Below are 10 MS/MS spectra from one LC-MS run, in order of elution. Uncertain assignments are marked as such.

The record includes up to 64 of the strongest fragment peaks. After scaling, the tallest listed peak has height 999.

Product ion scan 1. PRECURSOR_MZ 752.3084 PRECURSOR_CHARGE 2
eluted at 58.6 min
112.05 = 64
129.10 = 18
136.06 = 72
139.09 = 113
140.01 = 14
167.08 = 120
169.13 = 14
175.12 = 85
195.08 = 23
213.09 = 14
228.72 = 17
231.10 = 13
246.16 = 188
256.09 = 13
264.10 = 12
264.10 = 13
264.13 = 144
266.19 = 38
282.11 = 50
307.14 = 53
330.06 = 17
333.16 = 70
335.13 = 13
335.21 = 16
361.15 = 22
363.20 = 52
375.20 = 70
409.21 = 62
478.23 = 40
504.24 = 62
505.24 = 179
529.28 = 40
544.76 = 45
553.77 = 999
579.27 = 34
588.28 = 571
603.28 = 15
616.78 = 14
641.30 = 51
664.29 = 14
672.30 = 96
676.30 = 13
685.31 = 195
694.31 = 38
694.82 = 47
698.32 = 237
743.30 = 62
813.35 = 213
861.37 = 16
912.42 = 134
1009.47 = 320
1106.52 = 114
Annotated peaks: y1 (175.12), y2 (246.16), y3 (375.20), y4 (504.24), y5 (641.30), y6 (698.32), y7 (813.35), y8 (912.42), y9 (1009.47), y9(2+) (505.24), y10 (1106.52), y10(2+) (553.77), b2 (231.10), y10-18(2+) (544.76), y11-98(2+) (588.28), b2-18 (213.09), p-18(2+) (743.30), int. PPVD (409.21)
What it could be:
  ETS[Phospho]PPVDGHEEAR | 99%
Chemical formula: C58H91N18O27P; Calculated mass: 1502.6039 Da

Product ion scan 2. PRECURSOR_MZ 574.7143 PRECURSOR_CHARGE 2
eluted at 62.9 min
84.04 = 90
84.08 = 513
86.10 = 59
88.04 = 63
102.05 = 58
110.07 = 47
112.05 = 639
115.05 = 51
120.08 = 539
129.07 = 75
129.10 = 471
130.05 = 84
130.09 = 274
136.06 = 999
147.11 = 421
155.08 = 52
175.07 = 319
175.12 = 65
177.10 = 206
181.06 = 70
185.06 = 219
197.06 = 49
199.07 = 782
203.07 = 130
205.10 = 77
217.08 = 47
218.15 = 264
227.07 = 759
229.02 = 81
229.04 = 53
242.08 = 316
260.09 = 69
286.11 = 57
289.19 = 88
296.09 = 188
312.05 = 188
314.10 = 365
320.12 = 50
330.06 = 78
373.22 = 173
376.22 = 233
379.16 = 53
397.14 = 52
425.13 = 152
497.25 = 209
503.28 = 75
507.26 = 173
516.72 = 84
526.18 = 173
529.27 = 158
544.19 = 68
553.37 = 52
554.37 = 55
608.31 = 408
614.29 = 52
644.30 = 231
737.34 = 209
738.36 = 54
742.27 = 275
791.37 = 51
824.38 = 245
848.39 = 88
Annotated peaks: y1 (147.11), y2 (218.15), y3 (289.19), y4 (376.22), y5 (507.26), y6 (608.31), y7 (737.34), y8 (824.38), y1-18 (129.10), y1-17 (130.09), b2-98 (227.07), b3-98 (314.10), b5-98 (544.19), imm(E-18) (84.04), imm(K-17) (84.08), imm(D) (88.04), imm(E) (102.05)
What it could be:
  [Acetyl]-S[Phospho]DSETMSAAK | 98%
Chemical formula: C41H70N11O23PS; Calculated mass: 1147.4104 Da

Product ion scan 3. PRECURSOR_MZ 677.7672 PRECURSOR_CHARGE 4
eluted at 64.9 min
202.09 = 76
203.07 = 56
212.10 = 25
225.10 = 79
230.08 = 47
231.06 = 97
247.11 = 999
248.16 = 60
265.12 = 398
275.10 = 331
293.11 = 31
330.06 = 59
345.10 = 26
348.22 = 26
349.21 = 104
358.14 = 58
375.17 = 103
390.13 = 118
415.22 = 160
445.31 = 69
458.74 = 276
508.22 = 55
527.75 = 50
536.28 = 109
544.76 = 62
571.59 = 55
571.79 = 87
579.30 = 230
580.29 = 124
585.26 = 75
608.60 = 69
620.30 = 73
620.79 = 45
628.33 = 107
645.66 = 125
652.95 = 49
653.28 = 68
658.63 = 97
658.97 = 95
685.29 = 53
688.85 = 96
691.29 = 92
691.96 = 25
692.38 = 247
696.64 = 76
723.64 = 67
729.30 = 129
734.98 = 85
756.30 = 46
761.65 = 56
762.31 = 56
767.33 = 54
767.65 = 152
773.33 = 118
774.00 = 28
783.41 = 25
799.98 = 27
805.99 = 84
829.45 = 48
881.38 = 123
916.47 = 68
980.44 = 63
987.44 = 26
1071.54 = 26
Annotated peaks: y2 (248.16), y3 (349.21), y5 (579.30), y6 (692.38), y7 (829.45), y7(2+) (415.22), y8 (916.47), y8(2+) (458.74), y10(2+) (544.76), y15(3+) (571.59), y17(3+) (652.95), y18(3+) (691.29), y19(3+) (729.30), y20(3+) (767.65), y21(3+) (805.99), b2 (293.11), y18-98(2+) (987.44), b2-18 (275.10), b3-18 (390.13), a2 (265.12), p-98(4+) (653.28), int. DS (203.07), int. SH (225.10), int. DN (230.08), int. DD (231.06), int. DDN (345.10)
What it could be:
  EYDDNDDETRS[Phospho]EAGDSHITETTK | 60%
  EYDDNDDET[Phospho]RSEAGDSHITETTK | 40%

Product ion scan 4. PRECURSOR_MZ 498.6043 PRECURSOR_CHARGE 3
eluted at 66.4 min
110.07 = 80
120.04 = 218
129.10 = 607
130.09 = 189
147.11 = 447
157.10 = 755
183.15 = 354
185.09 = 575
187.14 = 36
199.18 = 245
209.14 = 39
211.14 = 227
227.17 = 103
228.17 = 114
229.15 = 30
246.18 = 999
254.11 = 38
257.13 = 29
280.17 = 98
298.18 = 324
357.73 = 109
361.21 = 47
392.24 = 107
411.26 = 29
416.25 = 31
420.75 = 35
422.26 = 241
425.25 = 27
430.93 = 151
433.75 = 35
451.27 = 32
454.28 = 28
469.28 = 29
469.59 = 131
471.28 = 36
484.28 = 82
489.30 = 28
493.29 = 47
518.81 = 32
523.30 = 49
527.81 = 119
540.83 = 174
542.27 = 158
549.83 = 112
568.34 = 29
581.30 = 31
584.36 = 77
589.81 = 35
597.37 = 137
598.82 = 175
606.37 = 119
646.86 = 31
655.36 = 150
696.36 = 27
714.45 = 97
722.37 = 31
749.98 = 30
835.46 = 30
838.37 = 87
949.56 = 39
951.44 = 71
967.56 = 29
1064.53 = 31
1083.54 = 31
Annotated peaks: y1 (147.11), y2 (246.18), y3 (361.21), y4 (489.30), y6 (714.45), y6(2+) (357.73), y9 (1083.54), y9(2+) (542.27), y10(2+) (598.82), y11(2+) (655.36), y12(3+) (469.59), b2 (185.09), b3 (298.18), b4 (411.26), y1-18 (129.10), y1-17 (130.09), y2-18 (228.17), y2-17 (229.15), y7-98(2+) (392.24), y9-98(2+) (493.29), y10-98(2+) (549.83), y10-18(2+) (589.81), y11-98(2+) (606.37), b3-18 (280.17), a2 (157.10), int. PL-28 (183.15), int. LI-28 (199.18), int. PL (211.14), int. LI (227.17), int. PKKD (469.28), int. PKKDV (568.34)
What it could be:
  SPLITTS[Phospho]PKKDVK | 90%
  SPLIT[Phospho]TSPKKDVK | 5%
Chemical formula: C63H113N16O23P; Calculated mass: 1492.7902 Da

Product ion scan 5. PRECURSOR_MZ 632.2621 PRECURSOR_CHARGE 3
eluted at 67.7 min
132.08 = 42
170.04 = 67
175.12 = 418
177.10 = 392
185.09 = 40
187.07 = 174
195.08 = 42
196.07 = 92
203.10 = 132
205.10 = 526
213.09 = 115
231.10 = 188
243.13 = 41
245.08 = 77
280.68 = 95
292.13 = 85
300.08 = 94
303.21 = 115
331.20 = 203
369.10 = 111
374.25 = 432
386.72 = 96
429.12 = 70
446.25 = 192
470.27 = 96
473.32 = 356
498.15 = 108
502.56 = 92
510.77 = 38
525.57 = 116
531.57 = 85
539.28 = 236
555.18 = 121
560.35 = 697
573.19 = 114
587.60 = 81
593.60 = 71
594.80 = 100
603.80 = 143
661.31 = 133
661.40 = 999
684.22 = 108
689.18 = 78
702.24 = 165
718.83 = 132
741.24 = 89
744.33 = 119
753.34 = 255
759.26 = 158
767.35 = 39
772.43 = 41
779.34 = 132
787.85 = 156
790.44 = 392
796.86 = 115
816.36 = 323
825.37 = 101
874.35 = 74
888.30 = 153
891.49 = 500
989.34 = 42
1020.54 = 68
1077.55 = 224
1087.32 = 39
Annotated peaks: y1 (175.12), y2 (303.21), y3 (374.25), y4 (473.32), y5 (560.35), y5(2+) (280.68), y6 (661.40), y6(2+) (331.20), y7 (790.44), y8 (891.49), y8(2+) (446.25), y9 (1020.54), y9(2+) (510.77), y10 (1077.55), y10(2+) (539.28), y11(2+) (603.80), y12(2+) (661.31), y13(2+) (718.83), y16(2+) (874.35), b2 (205.10), b3 (292.13), b6 (689.18), y7-18 (772.43), y7-18(2+) (386.72), y11-18(2+) (594.80), y14-98(2+) (753.34), y15-98(2+) (796.86), y16-98(2+) (825.37), b10-18 (1087.32), a2 (177.10), int. EG (187.07), int. ET-28 (203.10), int. ET-18 (213.09), int. ET (231.10), int. DE (245.08)
What it could be:
  FGSS[Phospho]DDEGETETSVAKR | 98%
Chemical formula: C73H116N21O36P; Calculated mass: 1893.7629 Da

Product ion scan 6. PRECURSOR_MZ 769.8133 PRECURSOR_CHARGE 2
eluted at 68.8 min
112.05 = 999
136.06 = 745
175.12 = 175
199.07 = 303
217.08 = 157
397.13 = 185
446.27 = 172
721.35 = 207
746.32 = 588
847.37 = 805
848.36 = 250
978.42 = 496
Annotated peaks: y1 (175.12), y4 (446.27), y6 (746.32), y7 (847.37), y8 (978.42), int. TD-18 (199.07), int. TD (217.08)
What it could be:
  QTDSEMTGY[Phospho]VATR | 90%
Chemical formula: C59H96N17O27PS; Calculated mass: 1537.6120 Da

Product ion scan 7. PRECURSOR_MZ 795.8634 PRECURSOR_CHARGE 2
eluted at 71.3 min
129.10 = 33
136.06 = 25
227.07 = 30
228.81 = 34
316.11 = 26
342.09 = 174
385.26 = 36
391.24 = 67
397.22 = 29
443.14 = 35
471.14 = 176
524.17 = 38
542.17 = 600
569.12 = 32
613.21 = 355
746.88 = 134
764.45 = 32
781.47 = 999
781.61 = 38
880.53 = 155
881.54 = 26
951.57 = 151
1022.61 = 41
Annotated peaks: y3 (385.26), y7 (781.47), y7(2+) (391.24), y8 (880.53), y9 (951.57), y10 (1022.61), b4 (569.12), y7-17 (764.45), b2-98 (227.07), b3-98 (342.09), b4-98 (471.14), b5-98 (542.17), b6-98 (613.21), p-98(2+) (746.88), int. DEA (316.11), int. PGNK (397.22)
What it could be:
  [Acetyl]-S[Phospho]DDEAAVPGNKPIR | 99%
Chemical formula: C63H104N19O27P; Calculated mass: 1589.7087 Da

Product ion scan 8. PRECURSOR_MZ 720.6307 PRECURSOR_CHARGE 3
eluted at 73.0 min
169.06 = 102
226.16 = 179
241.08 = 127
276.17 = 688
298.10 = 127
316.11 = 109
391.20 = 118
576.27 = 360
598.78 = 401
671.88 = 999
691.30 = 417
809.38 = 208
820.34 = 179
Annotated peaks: y2 (276.17), y3 (391.20), y5 (576.27), y6 (691.30), y7 (820.34), b3 (316.11), y14-98(2+) (809.38), b2-18 (169.06), b3-18 (298.10), int. PK (226.16)
What it could be:
  EGEEPKQEVS[Phospho]FEDGQDTR | 90%
Chemical formula: C85H131N24O40P; Calculated mass: 2158.8692 Da

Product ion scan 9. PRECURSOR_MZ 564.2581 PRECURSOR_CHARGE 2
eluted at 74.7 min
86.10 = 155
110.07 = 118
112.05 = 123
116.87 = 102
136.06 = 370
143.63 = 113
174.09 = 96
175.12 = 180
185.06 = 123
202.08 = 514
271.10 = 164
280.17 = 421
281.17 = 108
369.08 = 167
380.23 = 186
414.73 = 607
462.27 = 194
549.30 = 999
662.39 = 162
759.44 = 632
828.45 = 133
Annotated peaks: y1 (175.12), y4 (462.27), y5 (549.30), y6 (662.39), y7 (759.44), y7(2+) (380.23), b2 (202.08), b3 (369.08), y8-98 (828.45), y8-98(2+) (414.73), b2-17 (185.06), b3-98 (271.10), a2 (174.09), imm(L/I) (86.10)
What it could be:
  SNS[Phospho]PLSSSLR | 99%
Chemical formula: C42H75N14O20P; Calculated mass: 1126.5020 Da

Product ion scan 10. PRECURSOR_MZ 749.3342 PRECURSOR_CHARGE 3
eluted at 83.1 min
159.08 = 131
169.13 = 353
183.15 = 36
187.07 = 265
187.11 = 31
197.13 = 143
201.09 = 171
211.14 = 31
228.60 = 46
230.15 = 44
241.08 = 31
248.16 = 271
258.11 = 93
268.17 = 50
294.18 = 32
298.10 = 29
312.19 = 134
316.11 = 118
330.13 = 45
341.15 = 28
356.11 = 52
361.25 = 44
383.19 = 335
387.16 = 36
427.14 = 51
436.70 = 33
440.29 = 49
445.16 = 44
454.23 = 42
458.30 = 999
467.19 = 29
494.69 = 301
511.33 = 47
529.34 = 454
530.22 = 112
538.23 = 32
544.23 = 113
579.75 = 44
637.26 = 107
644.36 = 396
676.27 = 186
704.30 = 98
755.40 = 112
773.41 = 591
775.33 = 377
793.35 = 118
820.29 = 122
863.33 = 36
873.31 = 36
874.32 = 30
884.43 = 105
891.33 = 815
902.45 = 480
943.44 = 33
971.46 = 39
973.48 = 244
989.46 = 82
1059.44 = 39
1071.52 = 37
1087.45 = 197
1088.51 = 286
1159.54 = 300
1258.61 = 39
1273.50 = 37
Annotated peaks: y2 (248.16), y3 (361.25), y4 (458.30), y5 (529.34), y6 (644.36), y7 (773.41), y8 (902.45), y9 (973.48), y10 (1088.51), y11 (1159.54), y12 (1258.61), b2 (187.11), b7 (820.29), b8 (891.33), b9(2+) (494.69), b10 (1087.45), b10(2+) (544.23), b11(2+) (579.75), b12 (1273.50), b12(2+) (637.26), y2-18 (230.15), y4-18 (440.29), y5-18 (511.33), y7-18 (755.40), y8-18 (884.43), b8-98 (793.35), b8-18 (873.31), b10-98 (989.46), a8 (863.33), int. AD-28 (159.08), int. PV-28 (169.13), int. PL-28 (183.15), int. AD (187.07), int. PV (197.13), int. EA (201.09), int. PL (211.14), int. ADA (258.11), int. APV (268.17), int. PLT-18 (294.18), int. DAE-18 (298.10), int. PLT (312.19), int. DAE (316.11), int. EEA (330.13), int. PVAD (383.19), int. DAEE (445.16), int. PVADA (454.23), int. AHEE (467.19)
What it could be:
  VSS[Phospho]AHEEAPVADAEEDAPLTK | 90%
  VS[Phospho]SAHEEAPVADAEEDAPLTK | 10%
Chemical formula: C91H145N24O40P; Calculated mass: 2244.9788 Da

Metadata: The analysed material came from Caenorhabditis elegans. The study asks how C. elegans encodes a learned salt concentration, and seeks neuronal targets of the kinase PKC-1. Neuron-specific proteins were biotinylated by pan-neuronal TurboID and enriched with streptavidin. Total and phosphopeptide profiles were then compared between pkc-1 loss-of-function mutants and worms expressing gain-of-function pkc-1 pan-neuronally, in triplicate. Sample details: material: whole animals, neuronal proteins labelled by TurboID; genotype: pkc-1(nj3) loss of function; pan-neuronal TurboID; time: young adult; extract: streptavidin-enriched proteins, phosphopeptides. The digestion used trypsin. Fragmentation by HCD; spectra measured on Q Exactive HF.